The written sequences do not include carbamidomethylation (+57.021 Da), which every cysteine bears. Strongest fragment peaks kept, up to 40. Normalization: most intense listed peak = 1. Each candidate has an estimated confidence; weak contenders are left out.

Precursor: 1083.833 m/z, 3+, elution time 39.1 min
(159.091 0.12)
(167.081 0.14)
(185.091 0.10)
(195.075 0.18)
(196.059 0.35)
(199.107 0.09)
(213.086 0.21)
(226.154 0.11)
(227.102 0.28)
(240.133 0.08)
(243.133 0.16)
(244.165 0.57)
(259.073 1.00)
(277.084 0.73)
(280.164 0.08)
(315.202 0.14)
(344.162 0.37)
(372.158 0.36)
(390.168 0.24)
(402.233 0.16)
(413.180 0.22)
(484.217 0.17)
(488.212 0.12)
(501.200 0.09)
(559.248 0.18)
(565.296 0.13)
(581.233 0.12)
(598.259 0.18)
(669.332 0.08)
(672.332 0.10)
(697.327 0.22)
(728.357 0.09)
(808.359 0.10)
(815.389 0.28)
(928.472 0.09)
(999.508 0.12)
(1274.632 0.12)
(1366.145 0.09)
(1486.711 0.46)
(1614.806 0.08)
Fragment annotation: 159.091 = imm W | 199.107 = internal EP-28 | 213.086 = b2-64 | 226.154 = y2-18 | 227.102 = internal EP | 243.133 = internal IE | 244.165 = y2 | 259.073 = b2-18 | 277.084 = b2 | 315.202 = y3 | 372.158 = b3-18 | 390.168 = b3 | 402.233 = y4 | 413.180 = internal PEW | 484.217 = internal PEWA | 488.212 = internal PDFQ | 501.200 = b4-18 | 559.248 = internal PDFQA | 565.296 = y5 | 598.259 = internal PEWAN | 672.332 = internal PDFQAI | 697.327 = internal PEWANV | 728.357 = y6 | 815.389 = y7 | 928.472 = y8 | 999.508 = y9 | 1274.632 = y11 | 1366.145 = y23(2+) | 1486.711 = y13 | 1614.806 = y14
Peptide call: EM[Oxidation]IEPEWANVQYEKPDFQAISYYSAPK
Probability correct: 99%
Mods: oxidation on M2; Chemical formula: C149H213N33O47S; Theoretical neutral mass: 3248.5012 Da; Explained intensity: 81%; Source protein: FeS assembly protein SufB (Fjoh_1184, A5FKQ8); Residues: 66-92; Species: Flavobacterium johnsoniae; Stretches of unproven order: E1-M2, P5-E13, P15-D16, F17-Q18, P26-K27

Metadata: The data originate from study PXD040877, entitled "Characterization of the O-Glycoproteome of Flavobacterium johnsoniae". The biological material was derived from Flavobacterium johnsoniae UW101. Cleaved with trypsin. The mass spectrometer used for acquisition was Orbitrap Fusion Lumos.